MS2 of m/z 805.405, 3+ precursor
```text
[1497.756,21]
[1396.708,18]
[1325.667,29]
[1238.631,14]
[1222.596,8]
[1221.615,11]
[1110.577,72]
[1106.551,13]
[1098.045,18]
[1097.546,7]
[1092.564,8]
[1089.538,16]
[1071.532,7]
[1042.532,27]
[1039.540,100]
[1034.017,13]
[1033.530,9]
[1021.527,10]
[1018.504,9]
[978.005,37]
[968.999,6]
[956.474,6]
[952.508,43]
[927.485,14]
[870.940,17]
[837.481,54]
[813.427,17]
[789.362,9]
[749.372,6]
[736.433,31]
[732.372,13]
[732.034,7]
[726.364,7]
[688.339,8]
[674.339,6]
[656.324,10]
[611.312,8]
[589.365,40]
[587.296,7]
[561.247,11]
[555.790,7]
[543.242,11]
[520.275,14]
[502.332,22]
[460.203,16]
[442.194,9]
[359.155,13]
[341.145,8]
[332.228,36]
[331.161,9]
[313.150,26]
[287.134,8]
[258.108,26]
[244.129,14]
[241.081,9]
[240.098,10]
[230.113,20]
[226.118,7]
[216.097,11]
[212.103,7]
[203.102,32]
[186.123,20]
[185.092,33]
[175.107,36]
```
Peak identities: y3 at 332.228, y5 at 502.332, y6 at 589.365, y7 at 736.433, y8 at 837.481, y9 at 952.508, y10 at 1039.540, y10++ at 520.275, y11 at 1110.577, y11++ at 555.790, y12 at 1238.631, y13 at 1325.667, y14 at 1396.708, y15 at 1497.756, y15++ at 749.372, y16++ at 813.427, y17++ at 870.940, y18++ at 927.485, y19++ at 978.005, y20++ at 1042.532, y21++ at 1106.551, b2 at 203.102, b3 at 331.161, b4 at 460.203, b5 at 561.247, b6 at 674.339, b7 at 789.362, b9 at 1018.504, b10 at 1089.538, b13++ at 688.339, y10-H2O at 1021.527, y11-H2O at 1092.564, y12-NH3 at 1221.615, y12-NH3++ at 611.312, y19-H2O++ at 968.999, y20-H2O++ at 1033.530, y20-NH3++ at 1034.017, y21-H2O++ at 1097.546, y21-NH3++ at 1098.045, b2-H2O at 185.092, b3-H2O at 313.150, b4-H2O at 442.194, b5-H2O at 543.242, b6-H2O at 656.324, b10-H2O at 1071.532, a2 at 175.107, GK internal at 186.123, TQ-H2O internal at 212.103, SQ internal at 216.097, TQ internal at 230.113, QE-H2O internal at 240.098, DK internal at 244.129, QE internal at 258.108, ASQ internal at 287.134, TQE-H2O internal at 341.145, TQE internal at 359.155
Peptide matches:
1. TTQETIDKTASQASDTFSGIGKK: high, 99%
Chemical formula: C101H168N28O40
Calculated mass: 2413.1973 Da
Matched intensity: 94%
Cleavages seen: 18 of 22
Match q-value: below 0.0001
Order not fixed by the main ion series: G19-I20, G21-K23

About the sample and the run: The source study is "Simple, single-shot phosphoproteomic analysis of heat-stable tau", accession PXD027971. The study's record names Macaca mulatta and Rattus norvegicus. Recorded for this sample: material: dorsolateral prefrontal cortex; time: 25.3 years of age; age group: aged; extract: heat-stable fraction, total lysate (unenriched). The enzyme used for digestion was trypsin. Tandem mass spectra were obtained on Q Exactive.